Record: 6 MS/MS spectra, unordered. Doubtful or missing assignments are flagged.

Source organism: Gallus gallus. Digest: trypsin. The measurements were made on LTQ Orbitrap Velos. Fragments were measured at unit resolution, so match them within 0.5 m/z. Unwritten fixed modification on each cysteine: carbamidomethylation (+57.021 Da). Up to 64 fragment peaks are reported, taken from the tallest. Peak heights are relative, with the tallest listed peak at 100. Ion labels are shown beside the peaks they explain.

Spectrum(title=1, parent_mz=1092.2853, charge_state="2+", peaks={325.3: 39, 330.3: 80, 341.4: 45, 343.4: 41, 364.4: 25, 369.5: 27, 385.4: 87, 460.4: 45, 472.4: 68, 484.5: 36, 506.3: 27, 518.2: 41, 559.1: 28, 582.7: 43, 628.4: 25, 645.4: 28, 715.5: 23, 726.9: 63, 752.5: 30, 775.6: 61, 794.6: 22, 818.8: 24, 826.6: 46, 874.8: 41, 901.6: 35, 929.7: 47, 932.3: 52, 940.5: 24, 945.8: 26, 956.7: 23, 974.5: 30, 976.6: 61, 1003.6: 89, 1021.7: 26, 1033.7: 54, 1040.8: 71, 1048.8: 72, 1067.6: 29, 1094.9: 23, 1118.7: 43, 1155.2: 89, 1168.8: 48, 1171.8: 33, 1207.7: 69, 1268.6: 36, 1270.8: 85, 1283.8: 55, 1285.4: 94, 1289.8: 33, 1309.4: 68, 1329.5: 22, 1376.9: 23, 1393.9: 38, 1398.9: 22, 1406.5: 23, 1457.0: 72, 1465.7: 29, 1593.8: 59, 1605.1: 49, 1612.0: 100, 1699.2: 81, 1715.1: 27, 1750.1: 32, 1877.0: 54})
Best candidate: unknown

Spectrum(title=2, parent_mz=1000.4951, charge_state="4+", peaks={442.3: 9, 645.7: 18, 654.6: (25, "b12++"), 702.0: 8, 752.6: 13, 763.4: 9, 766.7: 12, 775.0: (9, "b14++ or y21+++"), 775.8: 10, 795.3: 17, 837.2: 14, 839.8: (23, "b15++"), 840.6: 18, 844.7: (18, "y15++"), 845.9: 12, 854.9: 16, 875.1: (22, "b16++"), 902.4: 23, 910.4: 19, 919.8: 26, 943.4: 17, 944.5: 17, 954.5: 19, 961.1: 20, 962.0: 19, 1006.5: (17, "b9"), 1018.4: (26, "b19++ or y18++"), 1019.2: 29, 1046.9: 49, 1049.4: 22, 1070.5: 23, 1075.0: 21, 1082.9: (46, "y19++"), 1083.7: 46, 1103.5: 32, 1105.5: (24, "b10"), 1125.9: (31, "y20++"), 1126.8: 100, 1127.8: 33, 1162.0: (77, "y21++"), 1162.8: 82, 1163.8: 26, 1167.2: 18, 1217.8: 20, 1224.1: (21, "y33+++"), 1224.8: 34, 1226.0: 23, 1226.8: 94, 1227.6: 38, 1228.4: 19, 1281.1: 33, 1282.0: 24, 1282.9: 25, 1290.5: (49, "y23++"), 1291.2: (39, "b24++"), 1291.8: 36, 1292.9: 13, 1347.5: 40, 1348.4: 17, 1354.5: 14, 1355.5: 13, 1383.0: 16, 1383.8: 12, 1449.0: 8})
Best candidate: TDLRFQSSAVMALQEASEAYLVGLFEDTNLCAIHAK (confidence 90%)

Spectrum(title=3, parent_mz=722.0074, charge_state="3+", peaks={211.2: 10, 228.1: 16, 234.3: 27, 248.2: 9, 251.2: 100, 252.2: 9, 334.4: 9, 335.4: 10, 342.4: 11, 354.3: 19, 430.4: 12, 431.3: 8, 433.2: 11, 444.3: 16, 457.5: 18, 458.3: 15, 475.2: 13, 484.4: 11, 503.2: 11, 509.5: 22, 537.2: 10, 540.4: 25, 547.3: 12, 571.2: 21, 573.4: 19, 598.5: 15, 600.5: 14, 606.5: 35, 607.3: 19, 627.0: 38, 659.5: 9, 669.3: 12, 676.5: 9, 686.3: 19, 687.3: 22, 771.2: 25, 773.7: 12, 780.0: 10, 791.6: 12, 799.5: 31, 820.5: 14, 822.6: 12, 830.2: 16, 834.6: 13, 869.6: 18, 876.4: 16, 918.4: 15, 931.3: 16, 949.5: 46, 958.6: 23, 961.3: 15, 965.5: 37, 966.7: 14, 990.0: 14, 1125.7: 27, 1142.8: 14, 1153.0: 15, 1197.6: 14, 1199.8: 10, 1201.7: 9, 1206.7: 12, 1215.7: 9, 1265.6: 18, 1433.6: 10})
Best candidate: unidentified

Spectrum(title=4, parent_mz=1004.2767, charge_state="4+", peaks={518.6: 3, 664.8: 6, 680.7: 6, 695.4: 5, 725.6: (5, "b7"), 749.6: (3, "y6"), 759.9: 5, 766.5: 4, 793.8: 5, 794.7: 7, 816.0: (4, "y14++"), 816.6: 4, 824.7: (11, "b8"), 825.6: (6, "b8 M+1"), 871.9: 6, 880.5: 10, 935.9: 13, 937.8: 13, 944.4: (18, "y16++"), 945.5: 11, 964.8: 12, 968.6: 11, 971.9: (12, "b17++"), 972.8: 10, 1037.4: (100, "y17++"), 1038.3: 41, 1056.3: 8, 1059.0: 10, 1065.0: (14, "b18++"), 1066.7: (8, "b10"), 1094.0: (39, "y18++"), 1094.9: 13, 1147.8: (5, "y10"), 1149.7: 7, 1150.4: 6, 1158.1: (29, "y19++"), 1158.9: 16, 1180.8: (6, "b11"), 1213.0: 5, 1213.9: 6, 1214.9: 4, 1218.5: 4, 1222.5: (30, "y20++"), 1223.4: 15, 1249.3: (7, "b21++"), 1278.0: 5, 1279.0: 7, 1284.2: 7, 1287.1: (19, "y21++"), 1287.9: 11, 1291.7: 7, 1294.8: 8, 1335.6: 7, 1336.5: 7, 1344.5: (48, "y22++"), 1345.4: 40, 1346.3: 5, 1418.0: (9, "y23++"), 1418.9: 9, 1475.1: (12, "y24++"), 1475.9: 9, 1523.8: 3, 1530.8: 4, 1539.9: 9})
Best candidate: GSPLKELVIENFDEEQIWQQLELQNNAVLDVFKK (confidence 99%)

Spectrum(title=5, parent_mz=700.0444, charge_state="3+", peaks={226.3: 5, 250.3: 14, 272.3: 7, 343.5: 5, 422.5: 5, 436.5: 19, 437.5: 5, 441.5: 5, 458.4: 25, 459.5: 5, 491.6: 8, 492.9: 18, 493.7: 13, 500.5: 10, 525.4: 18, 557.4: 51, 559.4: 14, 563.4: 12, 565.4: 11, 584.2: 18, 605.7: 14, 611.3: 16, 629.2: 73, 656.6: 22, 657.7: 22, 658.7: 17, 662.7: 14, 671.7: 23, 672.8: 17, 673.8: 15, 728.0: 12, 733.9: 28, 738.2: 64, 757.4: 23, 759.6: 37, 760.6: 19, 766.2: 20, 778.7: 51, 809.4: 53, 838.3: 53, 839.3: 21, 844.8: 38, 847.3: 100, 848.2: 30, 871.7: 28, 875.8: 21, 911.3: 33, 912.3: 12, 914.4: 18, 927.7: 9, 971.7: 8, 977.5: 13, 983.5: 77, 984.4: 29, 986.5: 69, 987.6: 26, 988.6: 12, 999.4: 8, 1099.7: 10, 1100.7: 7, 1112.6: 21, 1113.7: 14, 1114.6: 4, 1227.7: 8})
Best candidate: unknown

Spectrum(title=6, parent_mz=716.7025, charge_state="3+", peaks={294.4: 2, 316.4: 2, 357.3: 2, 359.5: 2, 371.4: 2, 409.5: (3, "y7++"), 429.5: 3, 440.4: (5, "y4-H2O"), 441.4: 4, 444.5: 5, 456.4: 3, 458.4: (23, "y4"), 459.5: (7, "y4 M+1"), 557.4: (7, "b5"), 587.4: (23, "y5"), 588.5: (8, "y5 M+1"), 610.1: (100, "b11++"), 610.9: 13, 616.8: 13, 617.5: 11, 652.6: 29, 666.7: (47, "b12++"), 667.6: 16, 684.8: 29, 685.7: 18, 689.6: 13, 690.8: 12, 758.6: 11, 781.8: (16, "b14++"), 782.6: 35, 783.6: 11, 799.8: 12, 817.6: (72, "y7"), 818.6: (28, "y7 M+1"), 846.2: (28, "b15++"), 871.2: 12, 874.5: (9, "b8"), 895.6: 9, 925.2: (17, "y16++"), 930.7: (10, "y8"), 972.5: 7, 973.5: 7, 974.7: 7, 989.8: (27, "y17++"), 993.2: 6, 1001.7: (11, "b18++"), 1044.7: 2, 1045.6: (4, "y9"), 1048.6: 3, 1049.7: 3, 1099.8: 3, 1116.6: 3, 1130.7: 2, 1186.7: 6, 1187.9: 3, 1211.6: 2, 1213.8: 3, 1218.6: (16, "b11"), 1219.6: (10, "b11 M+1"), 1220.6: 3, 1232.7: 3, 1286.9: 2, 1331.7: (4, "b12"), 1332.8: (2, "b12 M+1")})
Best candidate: AVEEQM[Oxidation]VATKDIVMEPTIK (confidence 99%)